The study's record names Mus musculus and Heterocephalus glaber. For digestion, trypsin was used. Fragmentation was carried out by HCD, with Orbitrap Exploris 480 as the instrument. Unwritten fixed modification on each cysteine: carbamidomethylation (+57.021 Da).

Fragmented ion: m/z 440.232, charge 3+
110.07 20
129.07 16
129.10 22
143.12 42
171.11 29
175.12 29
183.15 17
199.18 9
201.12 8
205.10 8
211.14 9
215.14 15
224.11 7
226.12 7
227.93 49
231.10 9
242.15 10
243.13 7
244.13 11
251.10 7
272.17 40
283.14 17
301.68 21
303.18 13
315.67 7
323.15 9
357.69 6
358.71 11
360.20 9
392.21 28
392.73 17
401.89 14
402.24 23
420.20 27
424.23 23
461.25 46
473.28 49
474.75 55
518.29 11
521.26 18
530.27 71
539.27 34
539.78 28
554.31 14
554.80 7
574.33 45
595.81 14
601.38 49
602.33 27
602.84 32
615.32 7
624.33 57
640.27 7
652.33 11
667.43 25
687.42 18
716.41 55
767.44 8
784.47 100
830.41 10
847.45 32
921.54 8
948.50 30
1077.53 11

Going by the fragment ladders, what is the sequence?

At charge 3+, a precursor m/z of 440.232 gives a neutral mass of 1317.674 Da.

y ions in order from the C-terminus, measured from water plus a proton (19.018):
y1 175.12: +156.10 = R
y2 303.18: +128.06 = Q
y3 402.24: +99.06 = V
y4 473.28: +71.04 = A
y5 601.38: +128.10 = K
y6 716.41: +115.03 = D
y7 847.45: +131.04 = M
y8 948.50: +101.05 = T
y9 1077.53: +129.03 = E
End of the y ladder to MH+: 241.15 = possibly L/I + Q (order not shown)

b series, reading in from the N-terminus, initial value a proton (1.007):
b? 129.07: +128.06 = possibly Q, or A + G (order not shown)
b? 242.15: +113.08 = L/I

These singly charged ions give only part of the sequence: <128.06>LETMDKAVQR. L stands for leucine or isoleucine, which have the same mass.

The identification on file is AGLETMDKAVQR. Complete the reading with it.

The gap of 128.06 is AG, calculated 128.059.
Calculated mass 1317.671 Da; observed 1317.674 Da.

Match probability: 99%
Assignments:
mz,ion
530.27,y9-H2O^2+
624.33,y11^2+
716.41,y6
474.75,y8^2+
601.38,y5
473.28,y4
143.12,GL-CO internal
539.27,y9^2+
847.45,y7
948.50,y8
175.12,y1
171.11,GL internal
402.24,y3
424.23,y7^2+
129.07,b2
215.14,LE-CO internal
595.81,y10^2+
303.18,y2
358.71,y6^2+
1077.53,y9
244.13,DK internal
242.15,b3
830.41,y7-NH3
231.10,ET internal
243.13,LE internal
615.32,y11-H2O^2+
Probably co-isolated: LPANHPLLTGQR (3+, m/z 439.59): b2 211.14, y3 360.20, y5 574.33, y6 687.42, y7 784.47